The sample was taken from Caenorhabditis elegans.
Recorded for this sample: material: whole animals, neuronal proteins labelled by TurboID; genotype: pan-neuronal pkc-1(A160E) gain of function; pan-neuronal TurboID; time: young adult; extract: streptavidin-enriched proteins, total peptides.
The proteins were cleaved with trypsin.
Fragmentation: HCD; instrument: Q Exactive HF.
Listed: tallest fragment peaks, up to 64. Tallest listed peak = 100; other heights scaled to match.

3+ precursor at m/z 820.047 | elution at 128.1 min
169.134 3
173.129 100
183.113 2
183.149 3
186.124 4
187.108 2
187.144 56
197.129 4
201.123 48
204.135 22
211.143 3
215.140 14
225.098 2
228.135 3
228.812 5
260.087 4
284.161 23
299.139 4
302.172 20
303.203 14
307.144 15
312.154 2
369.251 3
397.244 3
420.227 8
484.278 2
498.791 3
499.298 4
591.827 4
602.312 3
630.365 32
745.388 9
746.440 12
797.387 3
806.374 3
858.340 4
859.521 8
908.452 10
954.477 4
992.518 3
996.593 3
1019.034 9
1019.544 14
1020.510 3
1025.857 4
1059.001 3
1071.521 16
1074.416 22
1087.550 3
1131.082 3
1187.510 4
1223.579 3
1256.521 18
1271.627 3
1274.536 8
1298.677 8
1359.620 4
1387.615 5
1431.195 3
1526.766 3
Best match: C(+39.99)DSGIREGSEISIYYDPLIC(+57.02)K - moderate
Neutral mass: 2457.119 Da
Annotation: 260.087 [DSG internal], 307.144 [y2+], 420.227 [y3+], 630.365 [y5+], 745.388 [y6+], 858.340 [b8+], 908.452 [y7+], 1071.521 [y8+], 1074.416 [b10+], 1187.510 [b11+], 1256.521 [b12-H2O+], 1271.627 [y10+], 1274.536 [b12+], 1359.620 [a13+], 1387.615 [b13+]